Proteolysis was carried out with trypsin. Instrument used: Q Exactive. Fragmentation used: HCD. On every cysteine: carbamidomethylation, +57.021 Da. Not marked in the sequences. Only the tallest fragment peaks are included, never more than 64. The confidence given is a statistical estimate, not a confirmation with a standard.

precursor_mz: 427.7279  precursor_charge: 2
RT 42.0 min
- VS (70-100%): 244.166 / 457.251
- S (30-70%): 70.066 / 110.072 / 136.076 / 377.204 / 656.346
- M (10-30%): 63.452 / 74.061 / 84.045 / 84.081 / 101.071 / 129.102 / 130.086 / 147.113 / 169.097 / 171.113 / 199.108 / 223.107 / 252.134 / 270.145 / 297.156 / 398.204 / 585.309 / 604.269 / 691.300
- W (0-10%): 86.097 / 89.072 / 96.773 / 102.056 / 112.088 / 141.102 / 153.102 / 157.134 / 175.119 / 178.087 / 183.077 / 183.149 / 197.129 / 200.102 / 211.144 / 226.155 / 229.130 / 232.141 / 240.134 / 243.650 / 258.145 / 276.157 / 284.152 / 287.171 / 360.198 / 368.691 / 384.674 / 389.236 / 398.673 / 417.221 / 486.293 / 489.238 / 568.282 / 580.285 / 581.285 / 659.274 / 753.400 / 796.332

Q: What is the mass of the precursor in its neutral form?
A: From (m/z − 1.00728) × 2 we get 853.441 Da.

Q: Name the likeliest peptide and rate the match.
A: TPAQPQGR
Estimated confidence: very strong, 99%
Also possible: n/a

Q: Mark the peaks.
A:
457.25: y(4)
70.07: imm. P
377.20: y(7) 2+
656.35: y(6)
171.11: a(2)
199.11: b(2)
585.31: y(5)
297.16: internal PAQ
270.15: b(3)
74.06: a(1)
84.05: imm. Q-NH3
101.07: imm. Q
252.13: b(3)-H2O
398.20: b(4)
169.10: internal PA
175.12: y(1)
368.69: y(7)-NH3 2+
141.10: internal PA-CO
200.10: internal AQ
232.14: y(2)
360.20: y(3)
568.28: y(5)-NH3
753.40: y(7)
229.13: y(4) 2+
112.09: imm. R-NH3

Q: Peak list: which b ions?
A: b2, b3 and b4.

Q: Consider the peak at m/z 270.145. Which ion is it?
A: It is b(3) at m/z 270.145: the first 3 residues (TPA), charge 1+.